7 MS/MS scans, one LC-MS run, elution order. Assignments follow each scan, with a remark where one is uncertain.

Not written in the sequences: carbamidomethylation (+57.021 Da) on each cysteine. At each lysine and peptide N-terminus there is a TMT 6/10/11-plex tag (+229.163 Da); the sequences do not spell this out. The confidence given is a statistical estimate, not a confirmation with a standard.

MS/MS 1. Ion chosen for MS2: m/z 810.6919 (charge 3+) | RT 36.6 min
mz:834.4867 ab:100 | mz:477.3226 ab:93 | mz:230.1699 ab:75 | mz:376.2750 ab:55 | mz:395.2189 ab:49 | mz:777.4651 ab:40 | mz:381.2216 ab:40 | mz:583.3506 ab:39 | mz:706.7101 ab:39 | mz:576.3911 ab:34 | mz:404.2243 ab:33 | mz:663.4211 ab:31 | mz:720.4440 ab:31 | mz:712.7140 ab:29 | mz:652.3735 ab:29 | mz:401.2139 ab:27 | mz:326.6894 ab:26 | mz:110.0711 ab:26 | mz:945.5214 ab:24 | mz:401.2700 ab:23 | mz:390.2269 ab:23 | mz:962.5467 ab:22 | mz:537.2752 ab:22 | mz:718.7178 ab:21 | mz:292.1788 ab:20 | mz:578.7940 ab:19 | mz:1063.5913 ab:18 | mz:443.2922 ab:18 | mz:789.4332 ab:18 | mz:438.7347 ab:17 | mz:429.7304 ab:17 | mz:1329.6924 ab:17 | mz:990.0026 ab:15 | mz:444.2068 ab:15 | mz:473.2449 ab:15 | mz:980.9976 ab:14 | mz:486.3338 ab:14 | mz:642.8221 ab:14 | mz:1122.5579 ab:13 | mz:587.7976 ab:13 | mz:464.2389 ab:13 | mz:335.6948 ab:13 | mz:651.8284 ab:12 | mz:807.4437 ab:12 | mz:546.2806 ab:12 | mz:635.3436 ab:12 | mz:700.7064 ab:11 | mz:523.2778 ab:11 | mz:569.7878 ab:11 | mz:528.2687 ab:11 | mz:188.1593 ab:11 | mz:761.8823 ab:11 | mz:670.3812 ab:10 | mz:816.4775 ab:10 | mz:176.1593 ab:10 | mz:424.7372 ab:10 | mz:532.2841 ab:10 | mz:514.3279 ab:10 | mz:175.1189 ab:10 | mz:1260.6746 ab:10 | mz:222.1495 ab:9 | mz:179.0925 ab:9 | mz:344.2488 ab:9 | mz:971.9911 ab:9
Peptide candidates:
1. GRAS(ph)SHS(ph)S(ph)QTQGGGSVTK	fairly confident, 85%
2. GRAS(ph)SHS(ph)SQT(ph)QGGGSVTK	doubtful, 5%
Positional isomers that this scan does not fully resolve.
Error: -0.2 ppm
Bond coverage: 11 of 17
Protein: Prelamin-A/C (LMNA, P02545)
Peak labels under the best match: [(110.07, "Imm-H"), (222.15, "b2^2"), (230.17, "cleaved tag"), (292.18, "b4-H3PO4^2"), (335.69, "b5-H3PO4^2"), (376.28, "y1"), (404.22, "b6-H3PO4^2"), (443.29, "b2"), (444.21, "b6-H2O^2"), (477.32, "y2"), (486.33, "a3"), (514.33, "b3"), (576.39, "y3"), (583.35, "b4-H3PO4"), (663.42, "y4"), (670.38, "b5-H3PO4"), (720.44, "y5"), (777.47, "y6"), (807.44, "b6-H3PO4"), (816.48, "y7-H2O"), (834.49, "y7"), (945.52, "y8-NH3"), (962.55, "y8"), (1063.59, "y9"), (1260.67, "y11-H3PO4")]

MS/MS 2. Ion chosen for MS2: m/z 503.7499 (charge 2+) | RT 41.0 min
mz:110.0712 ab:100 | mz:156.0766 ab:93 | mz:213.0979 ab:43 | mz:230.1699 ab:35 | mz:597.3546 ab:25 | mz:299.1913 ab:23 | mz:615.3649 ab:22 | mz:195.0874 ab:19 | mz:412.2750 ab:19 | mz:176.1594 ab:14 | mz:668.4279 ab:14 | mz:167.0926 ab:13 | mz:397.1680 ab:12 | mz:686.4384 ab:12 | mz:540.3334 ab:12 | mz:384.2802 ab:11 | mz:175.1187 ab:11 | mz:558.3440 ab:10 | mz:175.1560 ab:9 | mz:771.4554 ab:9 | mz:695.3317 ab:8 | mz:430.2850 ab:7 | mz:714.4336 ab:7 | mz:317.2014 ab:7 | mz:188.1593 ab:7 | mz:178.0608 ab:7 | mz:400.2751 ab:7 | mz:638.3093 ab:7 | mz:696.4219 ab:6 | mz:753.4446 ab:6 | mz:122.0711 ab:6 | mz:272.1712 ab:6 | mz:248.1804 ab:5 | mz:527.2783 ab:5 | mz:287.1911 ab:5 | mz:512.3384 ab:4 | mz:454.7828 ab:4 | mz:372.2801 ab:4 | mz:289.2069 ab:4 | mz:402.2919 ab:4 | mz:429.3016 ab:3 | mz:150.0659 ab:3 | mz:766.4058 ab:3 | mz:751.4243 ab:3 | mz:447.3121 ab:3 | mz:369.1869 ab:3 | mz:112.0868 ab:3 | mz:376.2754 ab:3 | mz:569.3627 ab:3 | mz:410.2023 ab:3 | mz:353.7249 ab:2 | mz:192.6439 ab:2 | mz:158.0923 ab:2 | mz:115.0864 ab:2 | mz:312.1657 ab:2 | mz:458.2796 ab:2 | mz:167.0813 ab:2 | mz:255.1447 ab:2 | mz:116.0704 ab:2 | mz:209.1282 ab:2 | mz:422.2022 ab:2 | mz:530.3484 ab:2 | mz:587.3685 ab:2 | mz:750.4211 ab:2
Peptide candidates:
1. S(ph)IQGVGH	confident, 99%
Error: +0.5 ppm
Bond coverage: 5 of 6
Protein: Inositol 1,4,5-trisphosphate-gated calcium channel ITPR3 (ITPR3, Q14573)
Peak labels: [(110.07, "Imm-H"), (156.08, "y1"), (195.09, "y2-H2O"), (213.10, "y2"), (230.17, "cleaved tag"), (312.17, "y3"), (369.19, "y4"), (397.17, "b1"), (412.28, "b2-H3PO4"), (540.33, "b3-H3PO4"), (597.35, "b4-H3PO4"), (638.31, "b3"), (695.33, "b4"), (696.42, "b5-H3PO4"), (753.44, "b6-H3PO4")]

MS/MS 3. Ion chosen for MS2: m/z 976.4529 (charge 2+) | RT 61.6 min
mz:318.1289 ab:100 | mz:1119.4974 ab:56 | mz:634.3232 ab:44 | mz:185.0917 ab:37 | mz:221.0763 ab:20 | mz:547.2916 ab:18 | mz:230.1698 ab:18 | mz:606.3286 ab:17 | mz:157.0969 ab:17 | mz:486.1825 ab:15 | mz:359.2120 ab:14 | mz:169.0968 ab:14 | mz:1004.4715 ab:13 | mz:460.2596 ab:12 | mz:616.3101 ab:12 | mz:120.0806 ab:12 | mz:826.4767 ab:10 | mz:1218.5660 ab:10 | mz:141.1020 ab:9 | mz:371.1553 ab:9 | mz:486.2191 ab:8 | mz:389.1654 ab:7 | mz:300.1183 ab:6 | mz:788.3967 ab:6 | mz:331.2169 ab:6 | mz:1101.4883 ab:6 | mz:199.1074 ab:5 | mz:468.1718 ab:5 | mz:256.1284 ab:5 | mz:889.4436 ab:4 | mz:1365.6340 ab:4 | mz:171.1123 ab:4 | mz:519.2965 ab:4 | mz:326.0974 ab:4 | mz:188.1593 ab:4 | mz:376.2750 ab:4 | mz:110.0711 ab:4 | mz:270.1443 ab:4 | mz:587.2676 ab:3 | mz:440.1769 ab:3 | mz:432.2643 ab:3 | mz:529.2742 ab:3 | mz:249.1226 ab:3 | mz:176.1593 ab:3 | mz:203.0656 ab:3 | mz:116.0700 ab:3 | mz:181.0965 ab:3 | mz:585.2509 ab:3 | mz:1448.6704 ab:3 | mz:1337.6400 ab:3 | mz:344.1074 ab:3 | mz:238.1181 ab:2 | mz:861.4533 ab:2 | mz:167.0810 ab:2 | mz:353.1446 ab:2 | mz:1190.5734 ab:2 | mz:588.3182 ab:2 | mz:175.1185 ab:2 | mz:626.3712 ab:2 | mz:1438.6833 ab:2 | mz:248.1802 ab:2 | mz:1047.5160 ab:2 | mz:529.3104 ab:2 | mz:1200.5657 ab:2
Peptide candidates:
1. ETSSPGTDDVFTPAPSD	confident, 99%
Error: +0.8 ppm
Bond coverage: 14 of 16
Protein: Sodium/hydrogen exchanger 1 (SLC9A1, P19634)
Peak labels: [(120.08, "Imm-F"), (141.10, "PA-CO internal"), (157.10, "SP-CO internal"), (167.08, "SP-H2O internal"), (169.10, "PA internal"), (171.11, "TP-CO internal"), (181.10, "TP-H2O internal"), (185.09, "SP internal"), (199.11, "TP internal"), (203.07, "y2-H2O"), (221.08, "y2"), (230.17, "cleaved tag"), (238.12, "PGT-H2O internal"), (249.12, "FT internal"), (256.13, "PGT internal"), (270.14, "TPA internal"), (300.12, "y3-H2O"), (318.13, "y3"), (331.22, "a1"), (359.21, "b1"), (371.16, "y4-H2O"), (389.17, "y4"), (432.26, "a2"), (460.26, "b2"), (486.18, "PGTDD internal"), (486.22, "y5"), (519.30, "a3"), (547.29, "b3"), (585.25, "PGTDDV internal"), (587.27, "y6"), (606.33, "a4"), (616.31, "b4-H2O"), (634.32, "b4"), (788.40, "b6"), (861.45, "a7"), (889.44, "b7"), (1004.47, "b8"), (1101.49, "b9-H2O"), (1119.50, "b9"), (1190.57, "a10"), (1200.57, "b10-H2O"), (1218.57, "b10"), (1337.64, "a11"), (1365.63, "b11"), (1448.67, "b12-H2O")]

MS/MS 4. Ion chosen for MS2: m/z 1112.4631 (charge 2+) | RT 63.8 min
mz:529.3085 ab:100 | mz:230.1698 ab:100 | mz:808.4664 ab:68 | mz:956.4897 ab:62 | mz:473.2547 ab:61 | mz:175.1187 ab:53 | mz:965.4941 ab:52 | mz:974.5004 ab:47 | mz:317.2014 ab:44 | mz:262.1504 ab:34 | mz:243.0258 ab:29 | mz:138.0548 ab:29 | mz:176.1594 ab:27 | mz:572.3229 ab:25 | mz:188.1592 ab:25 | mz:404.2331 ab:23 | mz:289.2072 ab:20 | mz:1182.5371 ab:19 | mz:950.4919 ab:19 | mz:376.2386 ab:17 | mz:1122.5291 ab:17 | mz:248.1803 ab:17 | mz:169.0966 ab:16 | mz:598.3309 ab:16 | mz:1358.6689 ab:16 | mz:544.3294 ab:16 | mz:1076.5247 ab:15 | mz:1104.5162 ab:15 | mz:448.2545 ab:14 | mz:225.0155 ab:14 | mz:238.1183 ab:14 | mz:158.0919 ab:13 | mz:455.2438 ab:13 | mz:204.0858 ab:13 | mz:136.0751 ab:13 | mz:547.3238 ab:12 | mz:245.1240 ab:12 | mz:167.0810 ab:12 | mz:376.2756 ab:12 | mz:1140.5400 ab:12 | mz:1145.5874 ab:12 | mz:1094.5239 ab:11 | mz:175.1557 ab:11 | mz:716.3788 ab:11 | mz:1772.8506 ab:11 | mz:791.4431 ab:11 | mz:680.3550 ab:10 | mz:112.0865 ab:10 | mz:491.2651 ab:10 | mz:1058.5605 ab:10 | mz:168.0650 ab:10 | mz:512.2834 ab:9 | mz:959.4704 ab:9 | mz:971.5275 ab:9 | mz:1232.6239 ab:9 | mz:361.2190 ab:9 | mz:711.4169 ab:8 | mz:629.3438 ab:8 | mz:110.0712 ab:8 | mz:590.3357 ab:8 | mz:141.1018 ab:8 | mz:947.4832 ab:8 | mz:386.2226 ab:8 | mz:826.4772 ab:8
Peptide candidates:
1. SSSVGS(ph)S(ph)SSYPIS(ph)PAVSR	leaning, 80%
2. SSSVGS(ph)SS(ph)SYPIS(ph)PAVSR	doubtful, 10%
Positional isomers that this scan does not fully resolve.
Protein: Plectin (PLEC, Q15149)
Peak labels under the best match: [(112.09, "Imm-R-NH3"), (136.08, "Imm-Y"), (141.10, "PA-CO internal"), (158.09, "y1-NH3"), (169.10, "PA internal"), (175.12, "y1"), (230.17, "cleaved tag"), (245.12, "y2-NH3"), (262.15, "y2"), (289.21, "a1"), (317.20, "b1"), (361.22, "y3"), (376.24, "a2"), (386.22, "b2-H2O"), (404.23, "b2"), (473.25, "b3-H2O"), (491.27, "b3"), (512.28, "y5-NH3"), (529.31, "y5"), (572.32, "b4-H2O"), (590.34, "b4"), (598.33, "y6-H3PO4"), (629.34, "b5-H2O"), (711.42, "y7-H3PO4"), (716.38, "b6-H3PO4"), (808.47, "y8-H3PO4"), (971.53, "y9-H3PO4"), (1058.56, "y10-H3PO4"), (1145.59, "y11-H3PO4")]

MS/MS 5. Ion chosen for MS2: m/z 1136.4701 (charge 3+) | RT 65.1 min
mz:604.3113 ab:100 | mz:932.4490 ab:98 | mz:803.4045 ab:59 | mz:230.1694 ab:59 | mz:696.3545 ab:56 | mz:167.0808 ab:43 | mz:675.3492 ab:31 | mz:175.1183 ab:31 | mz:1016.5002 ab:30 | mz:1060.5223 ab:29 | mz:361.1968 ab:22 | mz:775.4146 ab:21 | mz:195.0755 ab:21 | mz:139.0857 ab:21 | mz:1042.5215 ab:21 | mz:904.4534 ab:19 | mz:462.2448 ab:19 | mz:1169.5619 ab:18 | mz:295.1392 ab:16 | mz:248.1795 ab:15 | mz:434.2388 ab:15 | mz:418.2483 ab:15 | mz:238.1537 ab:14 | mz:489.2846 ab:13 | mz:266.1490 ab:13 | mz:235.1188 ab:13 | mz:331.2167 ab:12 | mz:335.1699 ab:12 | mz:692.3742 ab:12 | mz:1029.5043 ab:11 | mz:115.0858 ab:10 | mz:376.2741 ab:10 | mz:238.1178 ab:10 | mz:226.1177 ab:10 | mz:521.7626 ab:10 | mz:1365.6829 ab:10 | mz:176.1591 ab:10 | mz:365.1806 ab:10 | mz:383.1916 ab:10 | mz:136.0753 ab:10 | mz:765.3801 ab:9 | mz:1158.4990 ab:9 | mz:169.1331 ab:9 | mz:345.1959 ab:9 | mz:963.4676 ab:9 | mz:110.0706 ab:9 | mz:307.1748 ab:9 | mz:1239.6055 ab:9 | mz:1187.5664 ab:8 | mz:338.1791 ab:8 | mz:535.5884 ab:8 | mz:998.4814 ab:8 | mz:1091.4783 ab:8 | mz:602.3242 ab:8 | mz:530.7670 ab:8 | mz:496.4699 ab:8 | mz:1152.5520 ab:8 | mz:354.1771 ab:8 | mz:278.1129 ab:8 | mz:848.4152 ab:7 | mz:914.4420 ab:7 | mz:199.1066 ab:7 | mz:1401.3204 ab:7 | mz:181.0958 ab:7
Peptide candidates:
1. TSADAQEPAS(ph)PVVS(ph)PQQS(ph)PPTS(ph)PHTWR	confident, 98%
Error: -0.8 ppm
Bond coverage: 13 of 26
Protein: RalBP1-associated Eps domain-containing protein 1 (REPS1, Q96D71)
Peak labels: [(110.07, "Imm-H"), (175.12, "y1"), (181.10, "PT-H2O internal"), (199.11, "PT internal"), (226.12, "PQ internal"), (230.17, "cleaved tag"), (235.12, "PH internal"), (331.22, "b1"), (354.18, "PQQ internal"), (361.20, "y2"), (383.19, "y6-H3PO4^2"), (418.25, "b2"), (462.24, "y3"), (489.28, "b3"), (530.77, "y9-H3PO4^2"), (604.31, "b4"), (675.35, "b5"), (696.35, "y5"), (765.38, "y6-H3PO4"), (775.41, "a6"), (803.40, "b6"), (904.45, "a7"), (914.44, "b7-H2O"), (932.45, "b7"), (963.47, "y8-H3PO4"), (1029.50, "b8"), (1060.52, "y9-H3PO4"), (1158.50, "y9"), (1169.56, "b10-H3PO4"), (1365.68, "b12-H3PO4")]

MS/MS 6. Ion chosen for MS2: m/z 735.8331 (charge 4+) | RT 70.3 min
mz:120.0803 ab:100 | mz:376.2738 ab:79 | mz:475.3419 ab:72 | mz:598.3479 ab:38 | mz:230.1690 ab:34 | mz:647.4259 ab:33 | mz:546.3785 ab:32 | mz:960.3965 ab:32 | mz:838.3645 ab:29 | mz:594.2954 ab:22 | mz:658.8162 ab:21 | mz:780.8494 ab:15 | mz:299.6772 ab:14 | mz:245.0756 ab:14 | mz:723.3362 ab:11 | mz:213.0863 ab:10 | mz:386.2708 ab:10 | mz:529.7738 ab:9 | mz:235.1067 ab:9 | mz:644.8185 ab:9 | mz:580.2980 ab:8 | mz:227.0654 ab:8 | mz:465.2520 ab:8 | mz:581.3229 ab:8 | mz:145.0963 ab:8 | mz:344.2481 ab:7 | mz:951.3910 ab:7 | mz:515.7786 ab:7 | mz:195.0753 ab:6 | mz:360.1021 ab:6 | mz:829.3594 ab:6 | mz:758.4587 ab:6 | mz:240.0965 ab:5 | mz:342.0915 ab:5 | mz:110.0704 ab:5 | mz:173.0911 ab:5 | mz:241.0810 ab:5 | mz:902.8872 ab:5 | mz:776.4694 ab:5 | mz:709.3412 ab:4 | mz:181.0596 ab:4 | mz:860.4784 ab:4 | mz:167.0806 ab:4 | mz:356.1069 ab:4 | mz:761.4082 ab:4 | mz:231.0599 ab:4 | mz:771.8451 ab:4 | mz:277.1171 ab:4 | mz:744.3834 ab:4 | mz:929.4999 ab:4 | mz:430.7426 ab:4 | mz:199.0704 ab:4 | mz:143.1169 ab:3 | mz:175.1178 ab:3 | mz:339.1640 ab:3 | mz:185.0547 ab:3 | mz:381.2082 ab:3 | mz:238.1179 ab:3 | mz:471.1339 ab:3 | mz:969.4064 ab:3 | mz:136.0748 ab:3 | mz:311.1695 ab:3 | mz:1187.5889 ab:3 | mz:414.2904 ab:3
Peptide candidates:
1. RPDYVS(ph)EEEEDDEDFETAVK	confident, 98%
Error: +1.0 ppm
Bond coverage: 9 of 19
Protein: E3 SUMO-protein ligase RanBP2 (RANBP2, P49792)
Peak labels: [(120.08, "Imm-F"), (136.07, "Imm-Y"), (145.10, "TA-CO internal"), (173.09, "TA internal"), (213.09, "PD internal"), (227.07, "ED-H2O internal"), (230.17, "cleaved tag"), (231.06, "DD internal"), (245.08, "ED internal"), (277.12, "FE internal"), (299.68, "b3^2"), (342.09, "EDD-H2O internal"), (360.10, "EDD internal"), (376.27, "y1"), (381.21, "b4^2"), (386.27, "b1"), (430.74, "b5^2"), (465.25, "b6-H3PO4^2"), (475.34, "y2"), (529.77, "b7-H3PO4^2"), (546.38, "y3"), (581.32, "b3-NH3"), (594.30, "b8-H3PO4^2"), (598.35, "b3"), (647.43, "y4"), (658.82, "b9-H3PO4^2"), (723.34, "b10-H3PO4^2"), (744.38, "b4-NH3"), (758.46, "y5-H2O"), (761.41, "b4"), (776.47, "y5"), (780.85, "b11-H3PO4^2"), (838.36, "b12-H3PO4^2"), (860.48, "b5"), (902.89, "b13-H3PO4^2"), (929.50, "b6-H3PO4"), (960.40, "b14-H3PO4^2"), (1187.59, "b8-H3PO4")]

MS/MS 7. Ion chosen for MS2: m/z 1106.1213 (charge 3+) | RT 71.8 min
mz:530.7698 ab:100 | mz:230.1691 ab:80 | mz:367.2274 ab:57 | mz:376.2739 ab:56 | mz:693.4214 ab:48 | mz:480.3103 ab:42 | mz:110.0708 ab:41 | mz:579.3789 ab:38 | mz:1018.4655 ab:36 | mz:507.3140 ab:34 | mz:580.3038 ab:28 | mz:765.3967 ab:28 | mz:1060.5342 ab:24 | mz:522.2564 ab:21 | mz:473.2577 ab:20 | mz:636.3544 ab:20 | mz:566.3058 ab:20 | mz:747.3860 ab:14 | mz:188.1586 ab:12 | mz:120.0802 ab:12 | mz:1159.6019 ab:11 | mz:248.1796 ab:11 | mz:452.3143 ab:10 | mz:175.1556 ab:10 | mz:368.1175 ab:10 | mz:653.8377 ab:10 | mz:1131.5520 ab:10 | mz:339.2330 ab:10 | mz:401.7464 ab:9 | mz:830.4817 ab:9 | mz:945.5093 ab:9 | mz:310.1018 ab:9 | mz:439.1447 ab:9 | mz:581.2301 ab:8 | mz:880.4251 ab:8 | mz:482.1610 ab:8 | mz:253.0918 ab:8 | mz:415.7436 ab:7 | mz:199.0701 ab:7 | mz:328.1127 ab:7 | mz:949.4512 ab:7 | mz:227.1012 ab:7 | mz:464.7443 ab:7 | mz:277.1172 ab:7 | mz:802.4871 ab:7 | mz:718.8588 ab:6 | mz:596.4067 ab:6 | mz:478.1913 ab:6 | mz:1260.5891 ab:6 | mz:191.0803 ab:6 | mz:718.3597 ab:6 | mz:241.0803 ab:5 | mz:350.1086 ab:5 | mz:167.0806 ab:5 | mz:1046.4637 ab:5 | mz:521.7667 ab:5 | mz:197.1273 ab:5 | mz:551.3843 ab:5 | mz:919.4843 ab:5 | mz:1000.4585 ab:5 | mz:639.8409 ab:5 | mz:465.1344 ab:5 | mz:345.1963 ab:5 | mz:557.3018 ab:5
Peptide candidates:
1. HIVNHDDVFEES(ph)EELS(ph)S(ph)DEEMK	fairly confident, 90%
Error: +1.4 ppm
Bond coverage: 15 of 21
Protein: Erbin (ERBIN, Q96RT1)
Peak labels: [(110.07, "Imm-H"), (120.08, "Imm-F"), (230.17, "cleaved tag"), (253.09, "HD internal"), (277.12, "FE internal"), (339.23, "a1"), (367.23, "b1"), (368.12, "HDD internal"), (376.27, "y1"), (415.74, "b5^2"), (452.31, "a2"), (464.74, "b6-NH3^2"), (473.26, "b6^2"), (480.31, "b2"), (482.16, "NHDD internal"), (507.31, "y2"), (521.77, "b7-H2O^2"), (522.26, "b7-NH3^2"), (530.77, "b7^2"), (551.38, "a3"), (579.38, "b3"), (580.30, "b8^2"), (636.35, "y3"), (653.84, "b9^2"), (693.42, "b4"), (718.36, "b10^2"), (718.86, "b10^2 iso1"), (747.39, "y4-H2O"), (765.40, "y4"), (802.49, "a5"), (830.48, "b5"), (880.43, "y5"), (945.51, "b6"), (949.45, "y6-H3PO4"), (1060.53, "b7"), (1159.60, "b8")]

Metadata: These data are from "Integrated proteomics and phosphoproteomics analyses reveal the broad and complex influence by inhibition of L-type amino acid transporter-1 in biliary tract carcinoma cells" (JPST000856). Origin (species): Homo sapiens. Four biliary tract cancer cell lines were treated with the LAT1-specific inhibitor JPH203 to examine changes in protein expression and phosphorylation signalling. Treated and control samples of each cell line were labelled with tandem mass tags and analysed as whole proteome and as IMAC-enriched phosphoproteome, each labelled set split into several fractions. Recorded for this sample: strain: KKU-213; material: biliary tract cancer cells; extract: IMAC phosphopeptide enrichment. Proteins were cut into peptides with trypsin. Acquisition instrument: Q Exactive.